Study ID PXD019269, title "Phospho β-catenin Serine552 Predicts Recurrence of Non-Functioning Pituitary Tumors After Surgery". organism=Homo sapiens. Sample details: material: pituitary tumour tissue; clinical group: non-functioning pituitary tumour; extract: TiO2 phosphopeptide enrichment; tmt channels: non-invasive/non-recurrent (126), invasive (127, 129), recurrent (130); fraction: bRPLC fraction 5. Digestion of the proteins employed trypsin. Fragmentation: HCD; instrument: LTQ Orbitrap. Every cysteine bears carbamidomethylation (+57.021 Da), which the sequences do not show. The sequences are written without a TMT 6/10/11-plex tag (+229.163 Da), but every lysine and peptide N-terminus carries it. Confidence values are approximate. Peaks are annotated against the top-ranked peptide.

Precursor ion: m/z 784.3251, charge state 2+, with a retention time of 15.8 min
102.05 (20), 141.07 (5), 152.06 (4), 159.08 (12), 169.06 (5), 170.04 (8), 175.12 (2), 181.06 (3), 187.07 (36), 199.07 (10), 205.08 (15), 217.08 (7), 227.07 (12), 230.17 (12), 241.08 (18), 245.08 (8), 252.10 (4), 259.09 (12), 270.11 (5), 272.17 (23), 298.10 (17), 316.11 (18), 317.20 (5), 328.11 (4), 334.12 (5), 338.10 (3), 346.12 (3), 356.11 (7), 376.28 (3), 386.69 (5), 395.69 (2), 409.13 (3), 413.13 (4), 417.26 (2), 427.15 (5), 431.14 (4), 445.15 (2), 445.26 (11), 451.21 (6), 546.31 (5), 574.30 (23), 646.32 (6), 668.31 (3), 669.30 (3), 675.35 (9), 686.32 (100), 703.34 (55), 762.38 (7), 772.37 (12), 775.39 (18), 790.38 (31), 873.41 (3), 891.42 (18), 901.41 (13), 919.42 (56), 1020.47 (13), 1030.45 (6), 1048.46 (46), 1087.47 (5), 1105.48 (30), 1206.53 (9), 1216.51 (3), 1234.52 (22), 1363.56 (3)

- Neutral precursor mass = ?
  It is 1566.636 Da, since (m/z − 1.00728) × 2 gives that value.

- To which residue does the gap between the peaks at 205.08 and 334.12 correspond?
  The gap is 129.04, which matches glutamate (E), residue mass 129.04.

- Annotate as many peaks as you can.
  205.08 y2; 334.12 y3; 317.20 b1; 445.26 b2; 574.30 b3; 703.34 b4; 790.38 b5; 919.42 b6; 1048.46 b7; 1105.48 b8; 1234.52 b9; 1363.56 b10; 187.07 y2-18; 316.11 y3-18; 445.15 y4-18; 686.32 b4-17; 772.37 b5-18; 901.41 b6-18; 1030.45 b7-18; 1087.47 b8-18; 1216.51 b9-18; 417.26 a2; 546.31 a3; 675.35 a4; 762.38 a5; 891.42 a6; 1020.47 a7; 1206.53 a9; 199.07 internal-ES-18; 217.08 internal-ES; 227.07 internal-ED-18; 241.08 internal-EE-18; 245.08 internal-ED; 259.09 internal-EE; 328.11 internal-EES-18; 346.12 internal-EES; 431.14 internal-GEED; 102.05 immonium E; 230.17 intact tag

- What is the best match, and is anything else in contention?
    SQEESEEGEEDA (confidence 0.99)

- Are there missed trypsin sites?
  No missed sites.

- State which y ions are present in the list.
  y2 and y3.

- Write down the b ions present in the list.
  b1, b2, b3, b4, b5, b6, b7, b8, b9 and b10.